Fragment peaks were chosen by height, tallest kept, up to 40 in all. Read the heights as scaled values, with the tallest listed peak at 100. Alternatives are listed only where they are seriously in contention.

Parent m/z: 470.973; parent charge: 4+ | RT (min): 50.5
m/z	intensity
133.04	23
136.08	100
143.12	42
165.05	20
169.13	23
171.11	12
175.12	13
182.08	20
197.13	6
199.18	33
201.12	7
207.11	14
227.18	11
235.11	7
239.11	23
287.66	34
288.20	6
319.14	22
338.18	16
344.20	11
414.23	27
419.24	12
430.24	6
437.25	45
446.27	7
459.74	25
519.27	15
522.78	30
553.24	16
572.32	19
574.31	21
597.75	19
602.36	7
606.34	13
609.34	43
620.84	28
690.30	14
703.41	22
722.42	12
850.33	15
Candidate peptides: {"HTVVHLAC(+57.02)IC(+57.02)HSFHY": "99%"}
Elemental formula: C84H121N25O21S2; Explained intensity: 53%; Bond coverage: 11 of 14; Protein's organism: Homo sapiens; Residues whose order the peaks leave open: H1-T2, A7-C8, S12-F13
Ions assigned:
* 136.08 = Y immonium
* 437.25 = b4
* 287.66 = b5++
* 459.74 = b8++
* 239.11 = b2
* 133.04 = C(cam) immonium
* 319.14 = y2
* 574.31 = b5
* 182.08 = y1
* 597.75 = y9++
* 553.24 = y4
* 338.18 = b3
* 850.33 = y6
* 690.30 = y5
* 207.11 = SF-CO internal
* 419.24 = b4-H2O
* 344.20 = b6++
* 201.12 = TV internal
* 235.11 = SF internal

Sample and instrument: In terms of species, the sample is from Homo sapiens. Recorded for this sample: strain: HCA2-hTert; material: primary fibroblasts; genotype: ATG7 knockout; treatment: heavy SILAC labeling (13C6 Arg, 13C6 Lys); time: 6 days of labeling; medium: SILAC MEM with 15% dialyzed FBS; setting: confluent quiescent culture. The method of fragmentation was HCD.